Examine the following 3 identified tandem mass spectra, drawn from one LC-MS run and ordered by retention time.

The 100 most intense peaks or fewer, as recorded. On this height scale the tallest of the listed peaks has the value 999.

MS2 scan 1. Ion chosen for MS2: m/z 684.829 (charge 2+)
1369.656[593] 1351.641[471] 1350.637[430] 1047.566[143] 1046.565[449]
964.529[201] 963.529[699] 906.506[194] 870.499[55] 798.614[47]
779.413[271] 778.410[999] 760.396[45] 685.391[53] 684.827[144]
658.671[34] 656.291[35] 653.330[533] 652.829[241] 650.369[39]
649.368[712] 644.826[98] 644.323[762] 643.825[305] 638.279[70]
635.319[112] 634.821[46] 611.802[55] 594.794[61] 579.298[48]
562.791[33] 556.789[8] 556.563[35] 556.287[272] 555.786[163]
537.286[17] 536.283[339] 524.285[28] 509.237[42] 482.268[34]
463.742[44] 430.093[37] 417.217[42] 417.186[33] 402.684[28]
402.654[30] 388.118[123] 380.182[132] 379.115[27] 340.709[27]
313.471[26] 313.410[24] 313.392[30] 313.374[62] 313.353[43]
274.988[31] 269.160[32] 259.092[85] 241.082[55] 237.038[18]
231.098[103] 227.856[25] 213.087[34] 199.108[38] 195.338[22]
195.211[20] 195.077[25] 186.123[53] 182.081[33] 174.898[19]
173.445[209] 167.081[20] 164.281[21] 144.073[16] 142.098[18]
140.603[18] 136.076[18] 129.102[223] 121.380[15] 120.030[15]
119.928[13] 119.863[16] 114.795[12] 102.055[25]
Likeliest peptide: EEM[Oxidation]GKEIRPTY
Est. probability: 99%
Monoisotopic mass: 1367.6391 Da | Protein: Cyclin-dependent kinase 2-associated protein 2 (CDK2AP2, O75956) | Organism: Homo sapiens
Peak annotations: 102.055 (a1+) | 136.076 (imm(Y)) | 182.081 (y1+) | 231.098 (a2+) | 241.082 (b2-H2O+) | 259.092 (b2+) | 380.182 (y3+) | 388.118 (b3-H2O+) | 417.186 (b7++) | 482.268 (y8++) | 536.283 (y4+) | 537.286 (y4+ isotope) | 555.786 (y9++) | 649.368 (y5+) | 650.369 (y5+ isotope) | 652.829 (p-CH4SO++) | 656.291 (b6-CH4SO+) | 684.827 (p++) | 760.396 (y6-H2O+) | 778.410 (y6+) | 779.413 (y6+ isotope) | 906.506 (y7+) | 963.529 (y8+) | 964.529 (y8+ isotope) | 1046.565 (y9-CH4SO+) | 1047.566 (y9-CH4SO+ isotope)

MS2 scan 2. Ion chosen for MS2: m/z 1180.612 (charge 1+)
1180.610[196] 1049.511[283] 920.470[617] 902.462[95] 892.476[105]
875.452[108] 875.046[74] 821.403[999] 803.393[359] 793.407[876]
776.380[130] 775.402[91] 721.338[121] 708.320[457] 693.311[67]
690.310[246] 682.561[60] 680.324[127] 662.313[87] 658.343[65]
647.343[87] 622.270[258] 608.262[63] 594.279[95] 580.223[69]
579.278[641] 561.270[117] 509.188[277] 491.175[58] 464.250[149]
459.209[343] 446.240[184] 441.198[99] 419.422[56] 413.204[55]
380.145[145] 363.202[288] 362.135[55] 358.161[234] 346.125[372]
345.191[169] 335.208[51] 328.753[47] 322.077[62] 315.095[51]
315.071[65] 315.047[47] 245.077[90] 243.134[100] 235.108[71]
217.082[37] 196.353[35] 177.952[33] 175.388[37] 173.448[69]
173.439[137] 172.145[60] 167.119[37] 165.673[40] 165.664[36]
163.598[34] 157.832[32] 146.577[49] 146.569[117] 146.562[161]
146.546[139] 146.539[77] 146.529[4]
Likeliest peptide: KAYTDELVEL
Est. probability: 99%
Monoisotopic mass: 1179.6023 Da | Protein: Protein ENL (MLLT1, Q03111) | Organism: Homo sapiens
Peak annotations: 172.145 (a2+) | 217.082 (int. TD) | 235.108 (int. AY) | 243.134 (y2-H2O+) | 245.077 (int. DE) | 335.208 (a3+) | 346.125 (int. TDE) | 358.161 (int. DEL) | 362.135 (int. YTD-H2O) | 363.202 (b3+) | 380.145 (int. YTD) | 459.209 (int. TDEL) | 464.250 (b4+) | 509.188 (int. YTDE) | 561.270 (b5-H2O+) | 579.278 (b5+) | 680.324 (a6+) | 690.310 (b6-H2O+) | 708.320 (b6+) | 793.407 (a7+) | 803.393 (b7-H2O+) | 821.403 (b7+) | 892.476 (a8+) | 902.462 (b8-H2O+) | 920.470 (b8+) | 1049.511 (b9+) | 1180.610 (p+)

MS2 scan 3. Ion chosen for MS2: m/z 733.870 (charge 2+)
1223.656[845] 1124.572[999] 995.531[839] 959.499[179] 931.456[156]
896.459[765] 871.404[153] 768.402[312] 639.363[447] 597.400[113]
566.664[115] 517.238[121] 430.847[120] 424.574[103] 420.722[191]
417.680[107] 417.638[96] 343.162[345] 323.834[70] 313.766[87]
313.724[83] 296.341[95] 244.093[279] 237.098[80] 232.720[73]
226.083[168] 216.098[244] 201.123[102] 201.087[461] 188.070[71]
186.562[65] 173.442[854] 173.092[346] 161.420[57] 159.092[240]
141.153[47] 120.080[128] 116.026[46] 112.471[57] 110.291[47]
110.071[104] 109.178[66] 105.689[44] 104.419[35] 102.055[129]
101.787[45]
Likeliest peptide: NEVEVQEGFLRF
Est. probability: 99%
Monoisotopic mass: 1465.7201 Da | Protein: Activating signal cointegrator 1 complex subunit 1 (ASCC1, Q8N9N2) | Organism: Homo sapiens
Peak annotations: 102.055 (imm(E)) | 120.080 (imm(F)) | 216.098 (a2+) | 226.083 (b2-H2O+) | 244.093 (b2+) | 343.162 (b3+) | 639.363 (y5+) | 768.402 (y6+) | 896.459 (y7+) | 995.531 (y8+) | 1124.572 (y9+) | 1223.656 (y10+)

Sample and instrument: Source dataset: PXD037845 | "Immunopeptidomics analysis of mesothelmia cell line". The sample is from Homo sapiens. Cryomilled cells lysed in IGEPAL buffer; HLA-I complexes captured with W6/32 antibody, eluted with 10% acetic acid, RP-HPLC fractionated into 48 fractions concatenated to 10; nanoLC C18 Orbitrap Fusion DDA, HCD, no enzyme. Protease treatment was omitted before the peptides were measured. MS/MS acquired on Orbitrap Fusion.